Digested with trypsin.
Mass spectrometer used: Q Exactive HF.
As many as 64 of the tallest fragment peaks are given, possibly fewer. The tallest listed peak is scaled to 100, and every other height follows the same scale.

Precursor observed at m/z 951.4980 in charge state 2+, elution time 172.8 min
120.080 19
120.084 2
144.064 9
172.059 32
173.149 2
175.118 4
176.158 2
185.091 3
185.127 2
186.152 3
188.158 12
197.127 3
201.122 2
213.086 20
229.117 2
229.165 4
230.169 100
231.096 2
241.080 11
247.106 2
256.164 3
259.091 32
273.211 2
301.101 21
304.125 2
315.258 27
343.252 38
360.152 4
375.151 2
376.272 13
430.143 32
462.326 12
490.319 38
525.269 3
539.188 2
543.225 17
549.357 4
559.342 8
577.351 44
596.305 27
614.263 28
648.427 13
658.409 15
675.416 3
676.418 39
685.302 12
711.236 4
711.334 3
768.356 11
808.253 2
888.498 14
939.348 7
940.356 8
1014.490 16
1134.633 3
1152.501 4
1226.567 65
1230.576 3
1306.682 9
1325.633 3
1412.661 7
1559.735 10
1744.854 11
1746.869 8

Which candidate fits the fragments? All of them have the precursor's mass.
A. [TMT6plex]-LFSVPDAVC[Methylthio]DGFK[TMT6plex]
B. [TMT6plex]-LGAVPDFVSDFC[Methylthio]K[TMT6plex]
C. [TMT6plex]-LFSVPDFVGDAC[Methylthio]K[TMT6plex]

C, namely [TMT6plex]-LFSVPDFVGDAC[Methylthio]K[TMT6plex]. Matching the b and y ions to the spectrum gives 11 for A, 4 for B and 17 for C.

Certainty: 99%
Assignments:
* 376.27 = y1
* 525.27 = y2
* 596.31 = y3
* 711.33 = y4
* 768.36 = y5
* 1014.49 = y7
* 1226.57 = y9
* 1325.63 = y10
* 1412.66 = y11
* 1559.74 = y12
* 343.25 = b1
* 490.32 = b2
* 577.35 = b3
* 676.42 = b4
* 888.50 = b6
* 1134.63 = b8
* 1306.68 = b10
* 559.34 = b3-H2O
* 658.41 = b4-H2O
* 315.26 = a1
* 462.33 = a2
* 549.36 = a3
* 648.43 = a4
* 185.09 = internal-PD-CO
* 197.13 = internal-VP
* 213.09 = internal-PD
* 360.15 = internal-PDF
* 120.08 = immonium F
* 230.17 = tag ion